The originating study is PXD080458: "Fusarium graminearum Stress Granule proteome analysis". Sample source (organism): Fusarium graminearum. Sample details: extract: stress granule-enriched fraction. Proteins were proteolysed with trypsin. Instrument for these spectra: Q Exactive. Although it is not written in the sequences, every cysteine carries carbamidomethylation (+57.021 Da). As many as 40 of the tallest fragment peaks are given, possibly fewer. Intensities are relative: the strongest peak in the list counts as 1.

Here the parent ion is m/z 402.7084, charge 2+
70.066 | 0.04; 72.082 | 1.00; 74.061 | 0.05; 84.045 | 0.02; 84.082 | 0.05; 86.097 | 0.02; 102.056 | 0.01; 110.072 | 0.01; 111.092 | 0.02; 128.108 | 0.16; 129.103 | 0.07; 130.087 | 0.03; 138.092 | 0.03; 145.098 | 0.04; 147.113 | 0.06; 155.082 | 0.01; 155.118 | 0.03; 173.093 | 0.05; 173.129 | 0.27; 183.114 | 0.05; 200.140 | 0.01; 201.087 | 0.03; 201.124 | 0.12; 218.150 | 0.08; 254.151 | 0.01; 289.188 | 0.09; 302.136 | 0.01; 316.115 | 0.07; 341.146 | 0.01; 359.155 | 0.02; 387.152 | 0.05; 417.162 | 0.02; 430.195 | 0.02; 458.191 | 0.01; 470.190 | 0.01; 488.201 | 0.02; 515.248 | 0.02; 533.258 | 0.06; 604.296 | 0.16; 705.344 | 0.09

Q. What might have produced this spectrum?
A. VTAEDAAK
Confidence: secure

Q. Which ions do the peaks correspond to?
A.
ion	m/z
Imm-V	72.08
Imm-T	74.06
Imm-E-H2O	84.05
Imm-K-NH3	84.08
Imm-E	102.06
y1-H2O	129.10
y1-NH3	130.09
int(TA-CO)	145.10
y1	147.11
int(TA-H2O)	155.08
int(TA)	173.09
a2	173.13
b2-H2O	183.11
y2-H2O	200.14
int(AE)	201.09
b2	201.12
y2	218.15
b3-H2O	254.15
y3	289.19
int(TAE)	302.14
int(AED)	316.12
int(AEDA)	387.15
int(TAED)	417.16
y5-H2O	515.25
y5	533.26
y6	604.30
y7	705.34

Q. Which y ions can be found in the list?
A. y1, y2, y3, y5, y6 and y7.